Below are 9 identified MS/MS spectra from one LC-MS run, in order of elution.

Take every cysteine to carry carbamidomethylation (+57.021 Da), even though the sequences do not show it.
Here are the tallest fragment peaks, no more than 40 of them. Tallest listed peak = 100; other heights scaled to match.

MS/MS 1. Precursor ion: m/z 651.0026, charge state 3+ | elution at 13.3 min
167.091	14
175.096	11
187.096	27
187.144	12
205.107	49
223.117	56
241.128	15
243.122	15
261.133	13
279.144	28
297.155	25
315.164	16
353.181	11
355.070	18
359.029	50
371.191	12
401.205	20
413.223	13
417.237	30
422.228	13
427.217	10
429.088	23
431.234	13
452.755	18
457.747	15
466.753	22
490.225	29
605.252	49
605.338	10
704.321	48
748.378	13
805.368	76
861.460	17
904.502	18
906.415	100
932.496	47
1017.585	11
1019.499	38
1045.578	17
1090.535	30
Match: RKTCTTLALTTVDNNDK
Probability correct: 99%
Protein: Large ribosomal subunit protein eL8 (RpL7A, P46223)
Precursor neutral mass: 1949.986 Da
Assignments:
mz,ion
490.225,y4
605.252,y5
704.321,y6
805.368,y7
906.415,y8
1019.499,y9
1090.535,y10
748.378,b6
861.460,b7
431.234,b7²⁺
932.496,b8
466.753,b8²⁺
1045.578,b9
315.164,b5-H2O²⁺
422.228,b7-H2O²⁺
457.747,b8-H2O²⁺
904.502,a8
1017.585,a9

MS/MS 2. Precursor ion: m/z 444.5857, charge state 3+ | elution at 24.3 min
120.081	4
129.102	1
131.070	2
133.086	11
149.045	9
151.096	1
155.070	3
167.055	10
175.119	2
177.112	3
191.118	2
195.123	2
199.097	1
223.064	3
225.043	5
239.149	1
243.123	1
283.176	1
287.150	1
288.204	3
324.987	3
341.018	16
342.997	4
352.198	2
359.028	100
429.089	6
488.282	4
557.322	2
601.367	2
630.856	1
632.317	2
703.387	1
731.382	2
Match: AFERQVIAELR
Probability correct: 90%
Precursor neutral mass: 1330.735 Da
Assignments:
mz,ion
175.119,y1
288.204,y2
488.282,y4
601.367,y5
557.322,y9²⁺
630.856,y10²⁺
632.317,b5
731.382,b6
191.118,a2
703.387,a6
120.081,imm. F

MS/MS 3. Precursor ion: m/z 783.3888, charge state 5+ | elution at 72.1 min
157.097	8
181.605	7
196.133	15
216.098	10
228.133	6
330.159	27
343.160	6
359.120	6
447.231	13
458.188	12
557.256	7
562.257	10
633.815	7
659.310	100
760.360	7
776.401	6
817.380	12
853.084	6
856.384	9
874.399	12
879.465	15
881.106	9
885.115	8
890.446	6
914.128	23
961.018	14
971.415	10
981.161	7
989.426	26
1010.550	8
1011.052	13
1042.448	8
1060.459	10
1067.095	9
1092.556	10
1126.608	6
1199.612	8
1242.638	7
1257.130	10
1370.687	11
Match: VGADDVDGIDMAYRVLADHARTITIALADGGTPDNTGR
Probability correct: 90%
Protein: Alanine--tRNA ligase, cytoplasmic (AlaRS, Q9VLM8)
Precursor neutral mass: 3911.908 Da
Assignments:
mz,ion
447.231,y4
562.257,y5
659.310,y6
330.159,y6²⁺
760.360,y7
817.380,y8
874.399,y9
989.426,y10
1060.459,y11
157.097,b2
228.133,b3
343.160,b4
458.188,b5
557.256,b6
890.446,b25³⁺
1370.687,b26²⁺
914.128,b26³⁺
856.384,y9-H2O
971.415,y10-H2O
1042.448,y11-H2O
216.098,int(NT)
359.120,int(GADD)

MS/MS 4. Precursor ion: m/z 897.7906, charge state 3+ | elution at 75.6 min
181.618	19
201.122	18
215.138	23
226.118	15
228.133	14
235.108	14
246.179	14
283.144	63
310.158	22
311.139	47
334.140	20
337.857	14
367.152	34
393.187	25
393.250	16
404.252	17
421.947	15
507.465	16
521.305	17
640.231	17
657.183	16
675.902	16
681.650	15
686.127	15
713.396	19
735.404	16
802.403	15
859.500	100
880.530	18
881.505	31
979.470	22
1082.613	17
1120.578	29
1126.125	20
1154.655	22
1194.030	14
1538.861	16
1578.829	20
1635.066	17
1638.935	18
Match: YFIDFALENPTFLNM(+15.99)PQLQFVK
Probability correct: 90%
Protein: Hsc70-interacting protein 2 (HIP-R, Q86DS1)
Precursor neutral mass: 2690.350 Da
Assignments:
mz,ion
246.179,y2
393.250,y3
521.305,y4
859.500,y7
1120.578,y9
1578.829,y13
311.139,b2
283.144,a2
334.140,int(DFA)
713.396,int(PQLQFV)

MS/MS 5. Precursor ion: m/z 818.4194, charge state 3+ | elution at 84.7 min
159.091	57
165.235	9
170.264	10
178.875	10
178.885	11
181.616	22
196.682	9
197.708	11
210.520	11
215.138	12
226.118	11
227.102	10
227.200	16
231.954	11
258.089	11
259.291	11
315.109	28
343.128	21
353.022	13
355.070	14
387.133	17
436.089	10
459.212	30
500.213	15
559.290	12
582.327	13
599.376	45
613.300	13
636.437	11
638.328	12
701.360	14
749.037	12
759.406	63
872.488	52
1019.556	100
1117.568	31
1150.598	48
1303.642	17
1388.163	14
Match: IKGPQYLEGMWMFICPELLK
Probability correct: 90%
Protein: FI07923p (Karybeta3, Q9VN44)
Precursor neutral mass: 2452.236 Da
Assignments:
mz,ion
599.376,y5
759.406,y6
872.488,y7
1019.556,y8
1150.598,y9
1117.568,b10
559.290,b10²⁺
1303.642,b11
226.118,int(PQ)
227.102,int(PE)
258.089,int(CP)
387.133,int(CPE)
500.213,int(ICPE)
159.091,imm. W

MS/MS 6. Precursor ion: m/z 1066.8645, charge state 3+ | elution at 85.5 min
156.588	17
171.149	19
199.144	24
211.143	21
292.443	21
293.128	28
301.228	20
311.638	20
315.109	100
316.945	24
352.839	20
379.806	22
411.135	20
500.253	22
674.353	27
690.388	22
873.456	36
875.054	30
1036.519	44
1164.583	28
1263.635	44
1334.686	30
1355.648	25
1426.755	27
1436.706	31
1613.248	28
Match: VVFSGSLLFFSDESFTTAVQYAQSGVFHK
Probability correct: 90%
Protein: Dolichyl-diphosphooligosaccharide--protein glycosyltransferase 48 kDa subunit (Ost48, Q24319)
Precursor neutral mass: 3197.572 Da
Assignments:
mz,ion
674.353,y6
873.456,y8
1036.519,y9
1164.583,y10
1263.635,y11
1334.686,y12
199.144,b2
690.388,b7
171.149,a2

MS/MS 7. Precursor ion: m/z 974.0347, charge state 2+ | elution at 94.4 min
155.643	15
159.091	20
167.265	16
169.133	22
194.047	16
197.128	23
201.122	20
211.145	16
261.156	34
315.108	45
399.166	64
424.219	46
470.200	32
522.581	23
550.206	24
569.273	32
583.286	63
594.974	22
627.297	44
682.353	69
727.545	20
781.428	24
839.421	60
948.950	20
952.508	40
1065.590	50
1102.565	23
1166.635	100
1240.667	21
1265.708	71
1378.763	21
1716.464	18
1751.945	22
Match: VPWDALVTLLSQSIYGGK
Probability correct: 99%
Protein: Dynein heavy chain, cytoplasmic (Dhc64C, P37276)
Precursor neutral mass: 1946.055 Da
Assignments:
mz,ion
261.156,y3
424.219,y4
839.421,y8
952.508,y9
1065.590,y10
1166.635,y11
1265.708,y12
197.128,b2
569.273,b5
682.353,b6
781.428,b7
169.133,a2
201.122,int(VT)
399.166,int(PWD)
470.200,int(PWDA)
583.286,int(PWDAL)
159.091,imm. W

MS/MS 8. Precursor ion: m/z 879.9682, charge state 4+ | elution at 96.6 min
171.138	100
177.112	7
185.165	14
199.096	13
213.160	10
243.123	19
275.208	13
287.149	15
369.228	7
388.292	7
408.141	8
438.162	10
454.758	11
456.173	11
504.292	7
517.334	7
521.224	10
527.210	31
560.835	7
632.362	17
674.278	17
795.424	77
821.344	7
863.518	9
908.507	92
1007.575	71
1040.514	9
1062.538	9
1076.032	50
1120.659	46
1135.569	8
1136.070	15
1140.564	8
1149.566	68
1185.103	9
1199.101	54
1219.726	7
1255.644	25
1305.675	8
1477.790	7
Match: (-17.03)-QEGTGAFFKGAFSNILRGTGGAFVLVLYDEIKK
Probability correct: 90%
Protein: ADP,ATP carrier protein (sesB, Q26365)
Precursor neutral mass: 3515.844 Da
Assignments:
mz,ion
275.208,y2
388.292,y3
517.334,y4
632.362,y5
795.424,y6
908.507,y7
454.758,y7²⁺
1007.575,y8
504.292,y8²⁺
1120.659,y9
560.835,y9²⁺
1219.726,y10
456.173,b5
527.210,b6
674.278,b7
821.344,b8
1040.514,b21²⁺
1076.032,b22²⁺
1149.566,b23²⁺
1199.101,b24²⁺
1255.644,b25²⁺
438.162,b5-H2O
1140.564,b23-H2O²⁺
185.165,int(VL-CO)
213.160,int(VL)
408.141,int(YDE)
521.224,int(LYDE)

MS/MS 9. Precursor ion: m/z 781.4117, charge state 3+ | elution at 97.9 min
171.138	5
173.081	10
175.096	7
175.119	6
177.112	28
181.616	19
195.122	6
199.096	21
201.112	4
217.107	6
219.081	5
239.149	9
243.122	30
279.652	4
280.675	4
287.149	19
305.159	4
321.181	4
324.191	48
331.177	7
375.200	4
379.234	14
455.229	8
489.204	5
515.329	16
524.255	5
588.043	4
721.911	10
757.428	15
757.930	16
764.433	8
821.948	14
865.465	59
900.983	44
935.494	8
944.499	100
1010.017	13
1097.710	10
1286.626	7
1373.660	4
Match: (-17.03)-QVLMSASEAAEMILRVDNIIR
Probability correct: 90%
Protein: T-complex protein 1 subunit beta (CCT2, Q9W392)
Precursor neutral mass: 2341.213 Da
Assignments:
mz,ion
175.119,y1
515.329,y4
721.911,y12²⁺
757.428,y13²⁺
821.948,y14²⁺
865.465,y15²⁺
900.983,y16²⁺
944.499,y17²⁺
1010.017,y18²⁺
324.191,b3
455.229,b4
935.494,y17-H2O²⁺
524.255,b5-H2O
219.081,int(MS)
757.930,y13²⁺ iso1

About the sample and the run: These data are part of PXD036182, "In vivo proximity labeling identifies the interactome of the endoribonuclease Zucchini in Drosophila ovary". The sample was taken from Drosophila melanogaster. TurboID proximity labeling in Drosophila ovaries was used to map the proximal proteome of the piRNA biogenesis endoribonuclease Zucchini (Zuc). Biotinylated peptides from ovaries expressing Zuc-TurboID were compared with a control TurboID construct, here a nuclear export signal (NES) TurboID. Experimental condition: material: ovary; extract: streptavidin-enriched biotinylated peptides. Protease: trypsin. Measured on Orbitrap Eclipse (HCD).